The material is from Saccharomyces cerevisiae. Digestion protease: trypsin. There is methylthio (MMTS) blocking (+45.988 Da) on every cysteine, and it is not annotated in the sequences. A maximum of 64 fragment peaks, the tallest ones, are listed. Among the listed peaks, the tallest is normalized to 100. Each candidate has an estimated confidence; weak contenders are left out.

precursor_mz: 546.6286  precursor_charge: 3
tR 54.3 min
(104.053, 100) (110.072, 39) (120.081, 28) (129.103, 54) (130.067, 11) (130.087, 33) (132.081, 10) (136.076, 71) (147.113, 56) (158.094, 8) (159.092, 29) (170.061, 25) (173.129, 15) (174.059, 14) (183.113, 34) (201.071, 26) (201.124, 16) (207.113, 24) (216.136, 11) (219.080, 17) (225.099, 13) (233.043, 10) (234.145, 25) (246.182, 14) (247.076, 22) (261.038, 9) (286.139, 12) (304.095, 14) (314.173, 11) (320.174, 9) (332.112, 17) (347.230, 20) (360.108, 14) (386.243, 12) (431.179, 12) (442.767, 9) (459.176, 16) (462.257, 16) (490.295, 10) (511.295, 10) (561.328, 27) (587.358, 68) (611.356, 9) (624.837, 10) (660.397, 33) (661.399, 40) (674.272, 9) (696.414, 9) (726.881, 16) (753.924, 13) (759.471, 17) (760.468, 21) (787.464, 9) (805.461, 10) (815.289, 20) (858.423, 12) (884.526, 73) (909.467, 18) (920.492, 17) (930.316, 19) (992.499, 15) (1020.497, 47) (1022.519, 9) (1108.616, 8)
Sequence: MDGIISHPSIPPFVK (confidence 0.99)
PTMs: none
Calculated monoisotopic mass: 1636.8647 Da
Mass error: -0.4 ppm
Explained intensity: 43%
Protein match: Pore membrane protein of 33 kDa (POM33, Q12164)
Protein positions: 236-250
Organism: Saccharomyces cerevisiae
Observed mass: 1636.864 Da
Order taken from the database: S9-I10, P12-F13
Peak labels: 104.053 -> immonium M | 110.072 -> immonium H | 120.081 -> immonium F | 129.103 -> y1-H2O | 130.087 -> y1-NH3 | 147.113 -> y1 | 219.080 -> a2 | 246.182 -> y2 | 247.076 -> b2 | 286.139 -> DGI internal | 304.095 -> b3 | 442.767 -> y8^2+ | 490.295 -> y4 | 511.295 -> y9^2+ | 587.358 -> y5 | 611.356 -> y11^2+ | 696.414 -> y13^2+ | 753.924 -> y14^2+ | 787.464 -> y7 | 884.526 -> y8 | 1108.616 -> y10